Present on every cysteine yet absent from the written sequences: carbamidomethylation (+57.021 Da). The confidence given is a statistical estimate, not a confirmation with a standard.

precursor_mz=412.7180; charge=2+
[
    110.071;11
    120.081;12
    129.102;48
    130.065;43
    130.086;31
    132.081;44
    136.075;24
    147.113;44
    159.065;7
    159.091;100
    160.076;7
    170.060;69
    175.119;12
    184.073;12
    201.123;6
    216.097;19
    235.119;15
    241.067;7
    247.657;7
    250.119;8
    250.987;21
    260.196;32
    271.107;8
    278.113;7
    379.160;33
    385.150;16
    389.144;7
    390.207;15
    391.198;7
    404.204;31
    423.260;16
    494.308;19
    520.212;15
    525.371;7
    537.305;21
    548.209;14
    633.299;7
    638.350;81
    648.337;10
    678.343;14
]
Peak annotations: 159.091 -> immonium W, 638.350 -> y5, 129.102 -> y1-H2O, 147.113 -> y1, 379.160 -> internal TNY, 260.196 -> y2, 404.204 -> p-NH3++, 130.086 -> y1-NH3, 136.075 -> immonium Y, 537.305 -> y4, 216.097 -> internal TN, 423.260 -> y3, 385.150 -> b3-NH3, 548.209 -> b4-NH3, 250.119 -> internal NY-CO, 278.113 -> internal NY, 391.198 -> internal NYI
Plausible peptides: {"WTNYIK": "possible", "WTNYLK": "possible"}

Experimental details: Species sampled: Homo sapiens. The protease here was trypsin. The data were collected using HCD fragmentation.